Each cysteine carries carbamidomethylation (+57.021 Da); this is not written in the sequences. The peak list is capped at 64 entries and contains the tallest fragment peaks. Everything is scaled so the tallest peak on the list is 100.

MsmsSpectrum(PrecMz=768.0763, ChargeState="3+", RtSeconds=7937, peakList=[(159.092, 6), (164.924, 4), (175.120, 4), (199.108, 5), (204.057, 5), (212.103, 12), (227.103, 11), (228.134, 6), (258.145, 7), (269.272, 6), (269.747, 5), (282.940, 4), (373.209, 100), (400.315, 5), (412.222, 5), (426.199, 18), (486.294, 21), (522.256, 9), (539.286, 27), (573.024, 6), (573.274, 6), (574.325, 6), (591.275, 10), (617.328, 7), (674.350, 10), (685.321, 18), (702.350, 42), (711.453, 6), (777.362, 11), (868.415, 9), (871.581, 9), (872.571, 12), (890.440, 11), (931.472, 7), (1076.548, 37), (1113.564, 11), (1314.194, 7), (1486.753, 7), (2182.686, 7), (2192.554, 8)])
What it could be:
  NPDVLYPSLNIGSFDLAIPEK, 0.90
PTMs: none | Formula: C106H164N24O33 | Calculated mass: 2301.1893 Da | Bond coverage: 7 of 20 | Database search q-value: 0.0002 | Protein match: Alpha-1,3/1,6-mannosyltransferase ALG2 (Alg2, Q9DBE8) | Residues: 195-215 | Protein's organism: Mus musculus | Neutral mass: 2301.207 Da | Residues whose order the peaks leave open: N1-P2, D3-V4, P7-N10, I11-A17, P19-K21
Ion assignments: 199.108 = int(PE-CO); 212.103 = b2; 227.103 = int(PE); 228.134 = int(LN); 258.145 = y2-H2O; 373.209 = y3; 412.222 = int(PSLN); 426.199 = b4; 486.294 = y4; 522.256 = b5-NH3; 539.286 = b5; 674.350 = a6; 685.321 = b6-NH3; 702.350 = b6; 868.415 = b8-H2O; 1113.564 = b10

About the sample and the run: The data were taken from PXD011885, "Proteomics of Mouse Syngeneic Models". The sample derives from Mus musculus. The peptides come from proteins digested with trypsin. The instrument was Q Exactive, and the fragmentation method was HCD.